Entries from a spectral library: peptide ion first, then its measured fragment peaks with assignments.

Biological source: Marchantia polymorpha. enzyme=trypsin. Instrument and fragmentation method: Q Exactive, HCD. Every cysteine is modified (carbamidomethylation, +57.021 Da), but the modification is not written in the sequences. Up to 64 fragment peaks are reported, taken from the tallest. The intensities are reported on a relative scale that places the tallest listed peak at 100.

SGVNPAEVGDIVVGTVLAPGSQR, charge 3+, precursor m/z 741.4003
102.056   10.0 immonium E
104.071   46.4
110.072   5.5
120.081   13.3
129.103   19.0
136.076   10.3
147.076   12.5
147.114   7.2
157.098   6.8
159.092   5.9
171.150   15.0
173.057   16.5
173.129   8.4
175.120   7.0 y1
185.165   5.4
197.130   5.7
199.145   15.2
200.141   8.9
201.124   8.7
213.161   5.4
214.120   9.2
227.178   5.5
228.135   7.3
240.135   27.1 internal-VGT-H2O
244.130   11.4 b3
248.126   11.4
258.147   9.4 internal-VGT
259.170   100.0
272.648   9.5 y5^2+
284.141   6.5
286.141   27.0 internal-EVG
313.188   17.5
324.181   14.8
358.173   16.6 b4
380.244   39.6
388.222   13.2
398.252   14.0
399.225   8.4
475.250   7.0
515.323   14.6
527.256   5.5 y5-NH3
544.287   76.4 y5
569.795   11.7
615.325   49.9 y6
616.319   13.4
619.328   7.0
655.309   6.4 b7
689.356   5.6
728.409   74.9 y7
743.431   7.3
754.372   8.0 b8
827.481   11.1 y8
842.491   10.3
912.991   6.3
926.425   12.3 b10
955.576   9.9
985.550   18.9 y10
1021.491   5.9 b11-H2O
1039.516   16.3 b11
1040.506   8.6
1056.635   12.2
1066.584   6.3
1138.577   21.7 b12
1139.560   8.6
Est. probability: 99%

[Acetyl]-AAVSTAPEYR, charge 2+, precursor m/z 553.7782
103.158   4.1
135.702   4.3
143.119   15.8 internal-AV-CO
144.884   4.3
171.077   5.8
171.114   8.8 internal-AV
175.120   14.6 y1
185.093   56.3 b2
187.108   9.9 internal-VS
210.026   6.2
242.114   5.0
256.166   40.0 a3
258.148   5.1 internal-AVS
266.050   16.7
267.138   6.5
270.147   8.6 internal-TAP
276.101   4.3
282.643   7.3
284.060   18.0
284.161   45.1 b3
306.149   4.4
311.209   4.0
329.340   4.6
338.185   21.4 y2
353.184   7.7 b4-H2O
371.192   6.2 b4
383.127   9.0
436.222   13.1
440.150   4.6
547.252   12.0 y4-NH3
560.111   4.7
564.280   45.3 y4
593.222   4.3
635.318   22.5 y5
736.369   26.9 y6
787.374   19.5
823.397   100.0 y7
905.262   5.2
1022.015   4.6
Est. probability: 99%

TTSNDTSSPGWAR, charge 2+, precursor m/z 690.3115
112.563   7.4
114.463   8.5
130.087   20.4
131.812   8.5
132.102   83.7
151.044   8.4
157.098   11.4
168.579   8.5
175.108   27.8 a2
175.121   9.6 y1
185.094   9.4 b2-H2O
196.146   15.9
197.130   19.3
203.104   23.3 b2
214.121   11.6
214.157   18.9
219.135   16.3
224.141   20.4
225.124   9.8
229.156   10.3
230.151   20.0
242.152   35.7
243.133   12.6
246.160   10.0 y2
285.157   9.7
317.114   9.5
341.143   10.0
343.236   21.2
355.235   100.0
356.222   31.6
373.246   34.8
379.395   11.1
404.739   9.8
472.279   12.1
498.969   9.4
559.303   9.6
586.314   54.0 y5
630.790   11.2 y12-H2O^2+
673.348   14.8 y6
674.341   11.9
760.377   39.7 y7
763.379   11.0
861.421   35.0 y8
889.488   13.5
976.441   23.8 y9
1054.255   10.4
1090.489   12.1 y10
1094.836   9.4
1177.504   27.5 y11
1178.492   9.3
1187.515   10.7 b12-H2O
Est. probability: 99%

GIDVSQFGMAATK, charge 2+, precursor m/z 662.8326
101.072   14.6 immonium Q
102.056   7.0
103.040   49.7
110.072   12.7
111.045   8.0
115.087   9.7
120.081   21.6 immonium F
125.060   6.6
129.103   57.8 y1-H2O
131.071   8.5
133.086   61.5
133.096   7.7
136.076   21.4
143.118   88.3 a2
147.066   15.4
147.113   10.2 y1
155.071   22.2
163.097   13.0
171.113   57.9 b2
171.151   9.4
173.081   8.8
175.098   7.9
175.120   15.1
177.113   20.8
185.130   12.0
187.108   35.8 internal-VS
199.182   10.6
201.124   10.1 internal-ID-CO
213.161   7.6
215.104   9.1 internal-DV
216.099   10.8 internal-SQ
226.157   7.6
227.177   12.9
229.119   7.4 internal-ID
244.166   7.8
248.162   11.0 y2
261.134   8.0
284.200   6.7
286.140   100.0 b3
319.196   11.3 y3
331.172   7.8
357.215   14.8
390.236   17.6 y4
486.267   21.0
497.716   10.9
534.789   12.4
578.296   32.1 y6
599.351   12.5
725.363   39.3 y7
729.347   6.7 b7-H2O
789.902   7.2
790.867   9.3
816.096   8.4
816.444   8.5
826.421   7.2
826.600   6.5
836.391   8.0 y8-NH3
843.418   17.7
853.423   11.4 y8
860.392   8.3
940.457   63.3 y9
1025.113   7.2
1039.515   9.0 y10
1154.539   19.2 y11
Est. probability: 99%

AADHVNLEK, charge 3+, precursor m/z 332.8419
102.056   43.1 immonium E
110.072   78.0 immonium H
115.087   80.5 a2
120.082   9.3
129.103   100.0 y1-H2O
130.087   64.2 y1-NH3
136.076   13.9
136.087   8.6
141.066   14.7
143.082   24.4 b2
147.113   77.5 y1
156.078   12.0
159.077   10.0 internal-AD-CO
166.062   6.5
173.129   13.0
175.119   15.5
176.990   6.0
187.072   6.8 internal-AD
209.141   10.3 internal-HV-CO
214.120   12.6 internal-VN
225.099   14.4 internal-DH-CO
235.083   6.4
236.068   9.5
237.135   14.8 internal-HV
240.135   14.9
253.094   63.4 internal-DH
258.145   29.6 y2-H2O
274.190   4.9
276.156   22.0 y2
301.130   4.9
302.134   7.3
306.121   21.5
324.131   45.9 internal-ADH
327.206   5.9 internal-VNL
351.181   5.4 internal-HVN
352.163   19.1 internal-DHV
357.178   5.5 internal-NLE
367.174   7.8 a4
370.209   59.3 y6^2+
389.240   14.0 y3
395.165   5.3 b4
405.193   6.1
410.208   8.2
418.717   12.2 y7-H2O^2+
423.201   14.0 internal-ADHV
423.732   6.8
427.723   26.9 y7^2+
454.239   12.3 y8-H2O^2+
463.242   41.0 y8^2+
464.255   10.0
466.203   15.0 internal-DHVN
486.259   6.5 y4-NH3
503.283   28.4 y4
537.245   20.1
566.293   11.8
579.289   11.1
593.307   7.3
602.354   35.2 y5
622.333   7.3
650.326   14.3
708.338   4.8
739.408   8.1 y6
740.400   5.4
779.367   5.9
Est. probability: 99%